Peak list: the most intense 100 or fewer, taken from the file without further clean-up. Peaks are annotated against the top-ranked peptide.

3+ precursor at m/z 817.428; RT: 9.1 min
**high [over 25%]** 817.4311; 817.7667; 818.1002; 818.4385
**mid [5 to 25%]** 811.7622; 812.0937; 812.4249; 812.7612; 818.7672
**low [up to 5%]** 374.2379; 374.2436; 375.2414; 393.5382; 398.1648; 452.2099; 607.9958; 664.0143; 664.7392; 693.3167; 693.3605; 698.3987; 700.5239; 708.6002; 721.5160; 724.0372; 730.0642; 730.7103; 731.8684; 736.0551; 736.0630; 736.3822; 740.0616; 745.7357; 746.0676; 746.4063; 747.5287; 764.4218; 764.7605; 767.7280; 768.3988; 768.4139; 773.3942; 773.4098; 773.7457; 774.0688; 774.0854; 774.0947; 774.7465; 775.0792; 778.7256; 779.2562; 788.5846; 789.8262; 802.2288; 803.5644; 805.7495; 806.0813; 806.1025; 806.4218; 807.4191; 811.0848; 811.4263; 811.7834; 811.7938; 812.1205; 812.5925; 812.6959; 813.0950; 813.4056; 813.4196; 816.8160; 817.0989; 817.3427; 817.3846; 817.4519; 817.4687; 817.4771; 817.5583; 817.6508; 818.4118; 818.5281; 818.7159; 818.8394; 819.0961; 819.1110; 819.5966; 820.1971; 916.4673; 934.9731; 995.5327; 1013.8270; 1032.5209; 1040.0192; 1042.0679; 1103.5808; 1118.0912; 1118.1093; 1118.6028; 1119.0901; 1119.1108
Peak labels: 374.2379: y_3, 813.4056: y_13 2+, 934.9731: y_16 2+, 1118.0912: y_20 2+, 452.2099: b_5-NH3, 811.4263: precursor-H2O 3+, 811.7622: precursor-NH3 3+, 817.4311: precursor 3+, 812.0937: precursor-NH3 3+ M+1, 812.4249: precursor-NH3 3+ M+2, 812.7612: precursor-NH3 3+ M+3, 1118.6028: y_20 2+ M+1, 1119.1108: y_20 2+ M+2
First choice: QSPGVLTAARERKHEEGTEKLN (prob. 90%)
Bond coverage: 4 of 21
Protein match: Protein EVI2A (Evi2a, P20934)
Residues the ladder does not order: Q1-S2, P3-L6, T7-A9, R10-E19, K20-N22

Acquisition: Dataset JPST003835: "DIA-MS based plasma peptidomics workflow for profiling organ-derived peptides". Sample from Mus musculus. Sample conditions: material: hippocampus; extract: endogenous peptide extract. The spectra come from peptides that were not subjected to protease digestion. Recorded on timsTOF HT.